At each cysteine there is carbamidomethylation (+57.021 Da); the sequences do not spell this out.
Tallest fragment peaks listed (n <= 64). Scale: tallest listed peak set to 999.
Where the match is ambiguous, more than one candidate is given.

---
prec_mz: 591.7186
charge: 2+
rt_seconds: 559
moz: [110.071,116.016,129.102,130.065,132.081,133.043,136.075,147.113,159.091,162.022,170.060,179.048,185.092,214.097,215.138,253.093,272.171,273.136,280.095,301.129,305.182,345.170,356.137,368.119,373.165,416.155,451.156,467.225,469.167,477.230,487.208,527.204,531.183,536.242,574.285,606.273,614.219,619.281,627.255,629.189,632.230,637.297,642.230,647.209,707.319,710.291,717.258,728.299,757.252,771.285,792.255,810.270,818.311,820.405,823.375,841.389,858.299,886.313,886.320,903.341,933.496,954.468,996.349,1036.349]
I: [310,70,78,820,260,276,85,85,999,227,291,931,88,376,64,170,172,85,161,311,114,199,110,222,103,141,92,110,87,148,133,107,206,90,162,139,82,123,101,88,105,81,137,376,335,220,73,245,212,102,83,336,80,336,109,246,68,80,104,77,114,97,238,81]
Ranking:
  WWYHDDTC: 98%
Modifications: only the fixed ones
Formula: C54H63N13O16S
Monoisotopic mass: 1181.4236 Da
Precursor error: -0.8 ppm
Explained intensity: 40%
Cleavages seen: 5 of 7
What each peak is:
ion	m/z
immonium H	110.07
immonium C(cam)	133.04
immonium Y	136.08
immonium W	159.09
y1+	179.05
y2+	280.10
a2+	345.17
HDD internal	368.12
b2+	373.17
YHD internal	416.16
HDDT internal	469.17
WYH internal	487.21
YHDD internal	531.18
y5+	647.21
y6-H2O+	792.26
y6+	810.27
b6+	903.34
y7+	996.35

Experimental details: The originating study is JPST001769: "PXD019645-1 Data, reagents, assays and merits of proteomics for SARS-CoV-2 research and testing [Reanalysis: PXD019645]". The data also served to build spectral libraries for DIA and PRM assays of SARS-CoV-2 proteins. The enzyme used for digestion was trypsin. MS/MS acquired on Orbitrap Fusion Lumos.